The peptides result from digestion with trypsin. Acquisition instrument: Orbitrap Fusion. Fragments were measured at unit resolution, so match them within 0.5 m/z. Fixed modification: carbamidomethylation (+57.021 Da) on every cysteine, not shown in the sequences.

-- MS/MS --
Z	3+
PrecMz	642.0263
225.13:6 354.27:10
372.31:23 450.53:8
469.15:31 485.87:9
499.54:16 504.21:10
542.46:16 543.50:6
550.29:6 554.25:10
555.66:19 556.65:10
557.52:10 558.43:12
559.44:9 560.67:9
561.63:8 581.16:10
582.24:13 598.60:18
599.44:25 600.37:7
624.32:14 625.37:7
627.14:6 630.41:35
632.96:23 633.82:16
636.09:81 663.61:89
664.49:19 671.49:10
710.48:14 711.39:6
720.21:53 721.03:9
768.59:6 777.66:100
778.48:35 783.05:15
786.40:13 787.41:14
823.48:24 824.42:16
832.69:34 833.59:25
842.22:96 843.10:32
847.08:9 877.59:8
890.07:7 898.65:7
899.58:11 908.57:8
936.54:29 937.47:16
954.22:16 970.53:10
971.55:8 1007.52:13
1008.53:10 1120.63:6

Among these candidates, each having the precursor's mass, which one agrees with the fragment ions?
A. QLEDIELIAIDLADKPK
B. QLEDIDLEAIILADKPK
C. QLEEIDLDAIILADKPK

Choice A (QLEDIELIAIDLADKPK). For the b and y ions, the match counts are 17 for A, 10 for B and 8 for C.

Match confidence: 99%
Fragment matches: 225.13 = b2-NH3+, 354.27 = y3-H2O+ or b3-NH3+, 372.31 = y3+, 450.53 = y8++, 469.15 = b8-H2O++ or b4-NH3+, 485.87 = y9++, 542.46 = y10++, 558.43 = y5+, 582.24 = b5-NH3+, 636.09 = precursor-H2O+++, 663.61 = y12++, 671.49 = y6+, 710.48 = b13-H2O++ or b6-H2O+, 720.21 = y13++, 777.66 = y14++, 786.40 = y7+, 823.48 = b7-H2O+, 824.42 = b7-H2O+ isotope, 842.22 = y15++, 898.65 = y16++, 899.58 = y8+, 936.54 = b8-H2O+, 937.47 = b8-H2O+ isotope, 970.53 = y9+, 1120.63 = b10-H2O+